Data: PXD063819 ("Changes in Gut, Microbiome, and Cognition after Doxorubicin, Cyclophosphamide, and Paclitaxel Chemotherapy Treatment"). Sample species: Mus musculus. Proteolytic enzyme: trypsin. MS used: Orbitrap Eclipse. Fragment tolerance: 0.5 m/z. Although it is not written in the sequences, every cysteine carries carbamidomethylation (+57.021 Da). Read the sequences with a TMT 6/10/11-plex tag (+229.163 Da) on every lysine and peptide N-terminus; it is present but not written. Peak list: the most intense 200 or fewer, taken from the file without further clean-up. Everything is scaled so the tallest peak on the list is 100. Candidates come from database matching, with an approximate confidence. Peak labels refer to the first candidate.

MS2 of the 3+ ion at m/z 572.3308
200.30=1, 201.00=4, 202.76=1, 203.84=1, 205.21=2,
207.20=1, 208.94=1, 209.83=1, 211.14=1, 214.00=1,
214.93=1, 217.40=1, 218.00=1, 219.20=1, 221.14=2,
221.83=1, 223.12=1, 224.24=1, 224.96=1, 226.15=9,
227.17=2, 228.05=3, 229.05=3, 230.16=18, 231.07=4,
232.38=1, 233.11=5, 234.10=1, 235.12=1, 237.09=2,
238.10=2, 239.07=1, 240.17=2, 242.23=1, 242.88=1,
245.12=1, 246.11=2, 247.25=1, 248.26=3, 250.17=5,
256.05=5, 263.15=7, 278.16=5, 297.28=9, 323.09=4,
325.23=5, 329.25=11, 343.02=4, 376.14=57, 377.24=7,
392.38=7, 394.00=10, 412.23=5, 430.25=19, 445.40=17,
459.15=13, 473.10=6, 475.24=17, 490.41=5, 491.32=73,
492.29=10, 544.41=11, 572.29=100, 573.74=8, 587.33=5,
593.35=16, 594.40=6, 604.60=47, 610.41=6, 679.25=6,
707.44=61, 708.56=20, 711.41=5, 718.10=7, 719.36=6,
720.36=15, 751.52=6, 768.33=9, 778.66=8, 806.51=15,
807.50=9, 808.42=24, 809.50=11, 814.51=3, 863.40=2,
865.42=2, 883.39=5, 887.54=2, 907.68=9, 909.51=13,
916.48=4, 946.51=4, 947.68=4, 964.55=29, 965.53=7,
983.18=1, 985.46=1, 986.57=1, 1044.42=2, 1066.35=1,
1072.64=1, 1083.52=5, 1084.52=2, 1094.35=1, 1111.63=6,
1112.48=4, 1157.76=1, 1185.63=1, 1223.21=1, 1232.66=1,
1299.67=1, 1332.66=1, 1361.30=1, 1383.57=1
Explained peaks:
491.32,y2
707.44,b4
376.14,y1
964.55,b7
808.42,y5
708.56,b4 M+1
430.25,b2
445.40,b6-H2O++
593.35,b3
806.51,b5
909.51,y6
329.25,b1
809.50,y5 M+1
492.29,y2 M+1
807.50,b5 M+1
297.28,b3++
377.24,y1 M+1
965.53,b7 M+1
751.52,y4
594.40,b3 M+1
1111.63,b8
587.33,y3-NH3
412.23,b2-H2O
946.51,b7-H2O
1112.48,b8 M+1
Interpretation: VTYNVTGFIDK
ID confidence: 0.99
Next best: -
Modified residues: only the fixed ones
Formula: C74[13C]8H129N15[15N]2O22
Mass error: -0.1 ppm
Matched intensity: 50%
Bond coverage: 10 of 10
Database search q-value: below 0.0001
Species: Mus musculus
Residues whose order the peaks leave open: none